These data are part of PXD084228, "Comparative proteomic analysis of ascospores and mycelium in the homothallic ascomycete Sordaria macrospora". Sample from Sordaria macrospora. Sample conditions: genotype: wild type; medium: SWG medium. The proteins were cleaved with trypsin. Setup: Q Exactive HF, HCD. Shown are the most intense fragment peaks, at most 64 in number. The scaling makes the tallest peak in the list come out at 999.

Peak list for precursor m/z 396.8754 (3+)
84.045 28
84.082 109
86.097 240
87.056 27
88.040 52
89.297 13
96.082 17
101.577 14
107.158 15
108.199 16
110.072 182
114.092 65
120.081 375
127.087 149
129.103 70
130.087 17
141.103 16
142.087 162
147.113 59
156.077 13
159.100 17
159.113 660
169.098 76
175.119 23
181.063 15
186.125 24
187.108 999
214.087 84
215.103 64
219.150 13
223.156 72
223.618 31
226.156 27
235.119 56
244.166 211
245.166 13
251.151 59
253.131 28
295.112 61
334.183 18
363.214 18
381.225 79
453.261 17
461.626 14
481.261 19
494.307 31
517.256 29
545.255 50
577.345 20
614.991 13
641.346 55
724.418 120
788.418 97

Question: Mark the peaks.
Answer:
147.113 → y1
244.166 → y2
381.225 → y3
494.307 → y4
641.346 → y5
788.418 → y6
215.103 → b2
129.103 → y1-H2O
130.087 → y1-NH3
226.156 → y2-H2O
363.214 → y3-H2O
577.345 → y5-CH4SO
724.418 → y6-CH4SO
88.040 → a1
187.108 → a2
223.156 → internal-LH-CO
235.119 → internal-HP
251.151 → internal-LH
295.112 → internal-FM(+15.99)
545.255 → internal-FM(+15.99)LH
84.082 → imm K-NH3
86.097 → imm L/I
110.072 → imm H
120.081 → imm F

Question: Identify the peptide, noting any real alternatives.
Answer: {"DVSVFM(+15.99)LHPK": "99%"}

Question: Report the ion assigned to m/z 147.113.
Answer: m/z 147.113 represents y1, namely the last residue (K), charge 1+.